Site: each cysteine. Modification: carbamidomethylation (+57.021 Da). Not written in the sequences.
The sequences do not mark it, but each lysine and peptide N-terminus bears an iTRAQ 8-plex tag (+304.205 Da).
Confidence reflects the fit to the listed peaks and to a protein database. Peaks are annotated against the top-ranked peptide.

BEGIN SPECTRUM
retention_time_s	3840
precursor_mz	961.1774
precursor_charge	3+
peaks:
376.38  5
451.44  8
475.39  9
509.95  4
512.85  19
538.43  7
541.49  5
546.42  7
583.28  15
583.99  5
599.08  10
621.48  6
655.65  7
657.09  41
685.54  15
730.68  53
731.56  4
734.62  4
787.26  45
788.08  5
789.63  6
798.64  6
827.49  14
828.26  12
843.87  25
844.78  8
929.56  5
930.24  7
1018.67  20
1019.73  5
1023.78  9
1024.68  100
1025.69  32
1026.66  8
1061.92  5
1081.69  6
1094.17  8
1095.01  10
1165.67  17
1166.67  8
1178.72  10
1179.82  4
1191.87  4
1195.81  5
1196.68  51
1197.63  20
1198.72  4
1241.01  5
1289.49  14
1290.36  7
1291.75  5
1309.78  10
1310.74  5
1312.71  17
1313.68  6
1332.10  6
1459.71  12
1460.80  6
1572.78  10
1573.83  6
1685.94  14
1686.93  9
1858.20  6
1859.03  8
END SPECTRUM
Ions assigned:
mz,ion
451.44,y1
538.43,y2
685.54,y3
798.64,y4
1024.68,y6
512.85,y6^2+
1081.69,y7
541.49,y7^2+
1196.68,y8
599.08,y8^2+
1309.78,y9
655.65,y9^2+
376.38,b1
475.39,b2
546.42,b3
789.63,b5
1018.67,b8
1165.67,b9
583.28,b9^2+
1312.71,b10
657.09,b10^2+
1459.71,b11
730.68,b11^2+
1572.78,b12
787.26,b12^2+
1685.94,b13
843.87,b13^2+
1858.20,b15
1178.72,y8-H2O
1291.75,y9-H2O
1019.73,b8 iso1
1025.69,y6 iso1
1166.67,b9 iso1
1179.82,y8-H2O iso1
1197.63,y8 iso1
1310.74,y9 iso1
1313.68,b10 iso1
1460.80,b11 iso1
1573.83,b12 iso1
1686.93,b13 iso1
1859.03,b15 iso1
Best candidate: AVANETGAFFFLIN(deam)GPEIM(ox)SK (firm)
Modifications: deamidation on N14 and oxidation on M19
Formula: C118[13C]14H205N29[15N]2O38S
Calculated mass: 2880.5193 Da
Mass error: -3.1 ppm
Matched intensity: 81%
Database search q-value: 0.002
Source protein: Transitional endoplasmic reticulum ATPase (Vcp, P46462)
Protein positions: 257-277
Order taken from the database: N4-E5, T6-A8, P16-E17

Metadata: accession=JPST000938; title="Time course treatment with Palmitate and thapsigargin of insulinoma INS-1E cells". The specimen is from Rattus rattus. Proteins digested, iTRAQ 8-plex labelled, pooled, fractionated by liquid chromatography (fractions each run separately), analysed by LC-MS/MS on LTQ Orbitrap Velos. Experimental condition: material: INS-1E insulinoma cells; strain: INS-1E. Proteins were digested with trypsin. The instrument was LTQ Orbitrap Velos, and the fragmentation method was CID. Low-resolution MS/MS; allow 0.5 m/z on fragment masses.